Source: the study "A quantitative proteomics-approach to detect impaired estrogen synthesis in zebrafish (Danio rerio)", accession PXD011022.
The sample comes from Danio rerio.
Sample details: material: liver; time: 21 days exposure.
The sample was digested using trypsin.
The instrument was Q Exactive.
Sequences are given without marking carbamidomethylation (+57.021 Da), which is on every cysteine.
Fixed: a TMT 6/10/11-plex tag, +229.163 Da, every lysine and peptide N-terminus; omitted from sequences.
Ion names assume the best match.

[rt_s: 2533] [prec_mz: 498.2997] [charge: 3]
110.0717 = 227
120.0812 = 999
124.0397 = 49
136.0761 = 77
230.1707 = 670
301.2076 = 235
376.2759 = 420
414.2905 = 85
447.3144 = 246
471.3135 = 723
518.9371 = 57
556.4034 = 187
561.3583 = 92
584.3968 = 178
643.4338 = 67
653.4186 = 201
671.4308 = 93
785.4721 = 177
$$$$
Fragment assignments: imm(F) (120.08); b3 (471.31); whole tag (230.17); y1 (376.28); y2 (447.31); b1 (301.21); b5-H2O (653.42); a4 (556.40); b4 (584.40); b6 (785.47); b5 (671.43); y3 (561.36); b2 (414.29); a5 (643.43)
Peptide call: AIGLSNFNAK [0.99]
Calculated monoisotopic mass: 1491.8815 Da; Mass error: -2.8 ppm; Backbone bonds with an ion: 9 of 9; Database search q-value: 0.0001; Species: Danio rerio; Observed mass: 1491.877 Da; Residues whose order the peaks leave open: none